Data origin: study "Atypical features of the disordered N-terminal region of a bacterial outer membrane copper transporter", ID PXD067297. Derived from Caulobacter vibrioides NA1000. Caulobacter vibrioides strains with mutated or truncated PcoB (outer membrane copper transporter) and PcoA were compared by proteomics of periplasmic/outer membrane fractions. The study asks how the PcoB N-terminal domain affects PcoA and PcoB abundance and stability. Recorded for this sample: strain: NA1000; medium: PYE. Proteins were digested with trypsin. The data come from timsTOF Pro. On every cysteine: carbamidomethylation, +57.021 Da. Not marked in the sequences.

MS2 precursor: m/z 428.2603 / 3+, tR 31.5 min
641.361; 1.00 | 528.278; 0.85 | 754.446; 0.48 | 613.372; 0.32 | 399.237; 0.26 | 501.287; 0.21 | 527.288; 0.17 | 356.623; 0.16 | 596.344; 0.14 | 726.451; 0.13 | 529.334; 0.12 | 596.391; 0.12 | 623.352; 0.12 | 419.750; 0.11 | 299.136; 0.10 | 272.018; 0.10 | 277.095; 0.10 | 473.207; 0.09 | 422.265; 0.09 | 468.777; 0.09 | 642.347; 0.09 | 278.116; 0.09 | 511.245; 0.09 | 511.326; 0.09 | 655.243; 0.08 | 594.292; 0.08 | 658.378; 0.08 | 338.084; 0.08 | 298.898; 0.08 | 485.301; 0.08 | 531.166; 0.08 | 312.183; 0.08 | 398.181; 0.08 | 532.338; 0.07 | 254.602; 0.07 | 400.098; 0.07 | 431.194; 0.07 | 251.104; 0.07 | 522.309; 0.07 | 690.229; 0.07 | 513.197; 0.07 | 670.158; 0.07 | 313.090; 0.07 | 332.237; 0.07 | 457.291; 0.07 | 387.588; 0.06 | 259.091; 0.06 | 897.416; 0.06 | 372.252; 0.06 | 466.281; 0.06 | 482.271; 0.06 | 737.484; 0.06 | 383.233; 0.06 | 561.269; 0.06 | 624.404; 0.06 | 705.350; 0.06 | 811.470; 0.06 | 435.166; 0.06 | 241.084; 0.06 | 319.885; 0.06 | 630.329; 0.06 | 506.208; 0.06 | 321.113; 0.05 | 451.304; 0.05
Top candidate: LREELLTPIAK (90%)
Mods: none | Molecular formula: C58H103N15O17 | Mass error: -5.1 ppm | Share of listed intensity explained: 42% | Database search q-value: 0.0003 | Protein's organism: Caulobacter vibrioides
Peak annotations:
int(EE-H2O): 241.084
int(EE): 259.091
b3: 399.237
y5-H2O: 511.326
b4: 528.278
y5: 529.334
b5-H2O: 623.352
y6-H2O: 624.404
b5: 641.361
a6: 726.451
b6: 754.446